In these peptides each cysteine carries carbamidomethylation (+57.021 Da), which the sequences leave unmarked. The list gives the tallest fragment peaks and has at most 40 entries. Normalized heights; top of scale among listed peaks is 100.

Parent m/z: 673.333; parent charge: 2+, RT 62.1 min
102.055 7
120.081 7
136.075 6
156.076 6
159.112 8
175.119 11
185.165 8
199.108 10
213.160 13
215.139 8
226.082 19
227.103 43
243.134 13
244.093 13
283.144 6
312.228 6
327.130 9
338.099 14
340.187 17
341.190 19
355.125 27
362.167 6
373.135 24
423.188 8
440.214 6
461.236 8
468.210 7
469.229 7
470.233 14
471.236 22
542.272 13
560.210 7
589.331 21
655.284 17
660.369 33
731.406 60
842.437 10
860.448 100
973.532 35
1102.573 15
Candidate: ENEIEAATELAR
ID confidence: very strong
Competing matches: none found
Theoretical neutral mass: 1344.6521 Da
Explained intensity: 59%
Bond coverage: 7 of 11
Observed mass: 1344.651 Da
Fragment assignments: 102.055: a1, 175.119: y1, 215.139: internal-EI-CO, 226.082: b2-H2O, 243.134: internal-EI, 244.093: b2, 355.125: b3-H2O, 373.135: b3, 468.210: b4-H2O, 589.331: y5, 660.369: y6, 731.406: y7, 842.437: y8-H2O, 860.448: y8, 973.532: y9, 1102.573: y10

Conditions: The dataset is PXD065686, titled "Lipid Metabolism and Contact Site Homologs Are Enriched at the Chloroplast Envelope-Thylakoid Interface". The sample derives from Lathyrus oleraceus. Conditions of this sample: material: chloroplast membrane fraction; extract: sucrose gradient membrane fraction, in-gel tryptic digest. Protease used: trypsin. Data were collected on Orbitrap Eclipse.